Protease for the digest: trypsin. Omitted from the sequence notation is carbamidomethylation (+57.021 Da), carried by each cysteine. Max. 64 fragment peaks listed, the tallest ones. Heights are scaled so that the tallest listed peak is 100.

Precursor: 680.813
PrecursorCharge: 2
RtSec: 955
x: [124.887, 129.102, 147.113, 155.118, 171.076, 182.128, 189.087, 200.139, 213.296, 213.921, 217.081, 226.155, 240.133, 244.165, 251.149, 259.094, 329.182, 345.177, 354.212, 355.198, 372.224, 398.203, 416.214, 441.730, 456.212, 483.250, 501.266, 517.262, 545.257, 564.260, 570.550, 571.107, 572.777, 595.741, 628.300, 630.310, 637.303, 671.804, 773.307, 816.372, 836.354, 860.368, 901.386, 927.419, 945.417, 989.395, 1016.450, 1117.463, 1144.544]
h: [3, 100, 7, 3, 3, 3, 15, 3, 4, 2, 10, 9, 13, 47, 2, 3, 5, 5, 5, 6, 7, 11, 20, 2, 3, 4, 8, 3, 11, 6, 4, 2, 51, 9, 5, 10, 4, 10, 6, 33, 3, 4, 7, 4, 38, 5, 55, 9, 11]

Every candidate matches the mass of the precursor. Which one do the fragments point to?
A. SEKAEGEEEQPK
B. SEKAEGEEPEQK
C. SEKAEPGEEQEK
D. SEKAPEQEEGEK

A; SEKAEGEEEQPK. Matching b and y ions: 17 for A, 14 for B, 11 for C and 9 for D.

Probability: 99%
Annotation:
mz,ion
129.102,y1-H2O
147.113,y1
189.087,a2
200.139,int KA
217.081,b2
226.155,y2-H2O
244.165,y2
259.094,int EE
329.182,int EKA
345.177,b3
354.212,y3-H2O
355.198,y3-NH3
372.224,y3
398.203,b4-H2O
416.214,b4
501.266,y4
517.262,a5
545.257,b5
564.260,y10-NH3 2+
572.777,y10 2+
630.310,y5
637.303,y11 2+
671.804,parent-H2O 2+
816.372,y7
860.368,b8
945.417,y8
1016.450,y9
1117.463,b10
1144.544,y10